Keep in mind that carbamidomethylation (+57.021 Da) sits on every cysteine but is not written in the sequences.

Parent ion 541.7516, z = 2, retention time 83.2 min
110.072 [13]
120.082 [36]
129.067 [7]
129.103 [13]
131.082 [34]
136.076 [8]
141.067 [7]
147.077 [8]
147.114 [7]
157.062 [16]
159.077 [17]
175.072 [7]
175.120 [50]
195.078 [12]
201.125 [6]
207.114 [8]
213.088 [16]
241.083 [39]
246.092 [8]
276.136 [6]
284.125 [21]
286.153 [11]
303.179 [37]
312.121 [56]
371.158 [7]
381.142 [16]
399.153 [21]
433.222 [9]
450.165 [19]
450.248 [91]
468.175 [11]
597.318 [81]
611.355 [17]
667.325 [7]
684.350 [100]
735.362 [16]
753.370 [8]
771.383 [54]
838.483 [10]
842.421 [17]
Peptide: [Gln->pyro-Glu]-QEASSFFQR
Certainty: 0.99
Runners-up: none in contention
PTMs: cyclisation to pyroglutamate on the N-terminus
Calculated monoisotopic mass: 1081.4829 Da
Precursor error: +5.3 ppm
Backbone bonds with an ion: 7 of 8
Protein match: Proline-rich protein 4 (PRR4, Q16378)
Species: Homo sapiens
Measured neutral mass: 1081.489 Da
Order not fixed by the main ion series: Q1-E2
Fragment ions:
110.072 [13] n/a
120.082 [36] F immonium
129.067 [7] n/a
129.103 [13] n/a
131.082 [34] int AS-CO
136.076 [8] n/a
141.067 [7] int AS-H2O
147.077 [8] int SS-CO
147.114 [7] n/a
157.062 [16] int SS-H2O
159.077 [17] int AS
175.072 [7] int SS
175.120 [50] y(1)
195.078 [12] n/a
201.125 [6] n/a
207.114 [8] n/a
213.088 [16] a(2)
241.083 [39] b(2)
246.092 [8] n/a
276.136 [6] int FQ
284.125 [21] a(3)
286.153 [11] y(2)-NH3
303.179 [37] y(2)
312.121 [56] b(3)
371.158 [7] a(4)
381.142 [16] b(4)-H2O
399.153 [21] b(4)
433.222 [9] y(3)-NH3
450.165 [19] n/a
450.248 [91] y(3)
468.175 [11] b(5)-H2O
597.318 [81] y(4)
611.355 [17] n/a
667.325 [7] y(5)-NH3
684.350 [100] y(5)
735.362 [16] n/a
753.370 [8] y(6)-H2O
771.383 [54] y(6)
838.483 [10] n/a
842.421 [17] y(7)

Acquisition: Biological source: Homo sapiens. The sample: material: saliva; clinical group: healthy. MS2 fragmentation method: HCD.